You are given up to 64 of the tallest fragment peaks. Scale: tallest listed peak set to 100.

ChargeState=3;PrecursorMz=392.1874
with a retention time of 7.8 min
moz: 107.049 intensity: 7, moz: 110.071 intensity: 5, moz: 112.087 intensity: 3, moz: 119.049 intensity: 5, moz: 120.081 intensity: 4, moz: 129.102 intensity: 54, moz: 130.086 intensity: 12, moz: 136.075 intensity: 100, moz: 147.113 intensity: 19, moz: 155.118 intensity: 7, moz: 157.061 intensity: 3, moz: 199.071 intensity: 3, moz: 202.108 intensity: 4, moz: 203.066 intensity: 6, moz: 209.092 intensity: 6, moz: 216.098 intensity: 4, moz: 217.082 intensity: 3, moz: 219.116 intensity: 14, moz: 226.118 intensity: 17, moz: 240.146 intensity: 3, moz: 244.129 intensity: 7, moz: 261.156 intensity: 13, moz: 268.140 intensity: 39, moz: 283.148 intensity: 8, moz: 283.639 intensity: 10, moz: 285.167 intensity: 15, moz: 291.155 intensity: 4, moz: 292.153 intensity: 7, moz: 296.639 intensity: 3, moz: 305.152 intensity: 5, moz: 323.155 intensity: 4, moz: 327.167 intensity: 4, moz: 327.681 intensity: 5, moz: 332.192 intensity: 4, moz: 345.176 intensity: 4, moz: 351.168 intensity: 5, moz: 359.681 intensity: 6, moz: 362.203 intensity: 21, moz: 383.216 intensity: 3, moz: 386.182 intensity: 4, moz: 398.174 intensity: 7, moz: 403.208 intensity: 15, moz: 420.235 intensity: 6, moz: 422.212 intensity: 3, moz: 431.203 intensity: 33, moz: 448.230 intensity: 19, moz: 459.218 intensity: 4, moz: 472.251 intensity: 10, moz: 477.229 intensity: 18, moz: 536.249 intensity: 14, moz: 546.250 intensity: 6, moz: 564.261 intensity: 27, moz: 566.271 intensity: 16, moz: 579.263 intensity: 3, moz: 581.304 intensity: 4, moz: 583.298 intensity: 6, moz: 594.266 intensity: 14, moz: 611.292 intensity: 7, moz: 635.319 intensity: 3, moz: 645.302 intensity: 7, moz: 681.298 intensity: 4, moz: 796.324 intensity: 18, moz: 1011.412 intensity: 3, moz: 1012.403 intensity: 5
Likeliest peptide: QRYYSDTNK [99%]
Chemical formula: C50H75N15O18
Precursor mass error: -0.9 ppm
Explained intensity: 68%
Bonds covered: 7 of 8
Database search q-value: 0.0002
From protein: Electron transfer flavoprotein regulatory factor 1 (ETFRF1, Q6IPR1)
Protein's organism: Homo sapiens
Order not shown by the fragments: Q1-R2
Assigned peaks:
* 112.087 = immonium R-NH3
* 129.102 = y1-H2O
* 130.086 = y1-NH3
* 136.075 = immonium Y
* 147.113 = y1
* 199.071 = DT-H2O internal
* 203.066 = SD internal
* 216.098 = TN internal
* 217.082 = DT internal
* 244.129 = y2-NH3
* 261.156 = y2
* 268.140 = b2-NH3
* 285.167 = b2
* 345.176 = y3-NH3
* 362.203 = y3
* 386.182 = precursor-H2O³⁺
* 398.174 = b6-H2O²⁺
* 420.235 = a3
* 431.203 = b3-NH3
* 448.230 = b3
* 459.218 = y4-H2O
* 477.229 = y4
* 546.250 = y5-H2O
* 564.261 = y5
* 583.298 = a4
* 594.266 = b4-NH3
* 611.292 = b4
* 681.298 = b5-NH3
* 796.324 = b6-NH3
* 1011.412 = b8-NH3

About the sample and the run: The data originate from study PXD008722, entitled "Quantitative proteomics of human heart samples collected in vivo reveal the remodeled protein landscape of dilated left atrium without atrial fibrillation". The sample was obtained from Homo sapiens. Conditions of this sample: material: right atrium biopsy; clinical group: mitral valve regurgitation; fraction: 11. The sample was digested using trypsin. MS/MS on Q Exactive, fragmentation by HCD.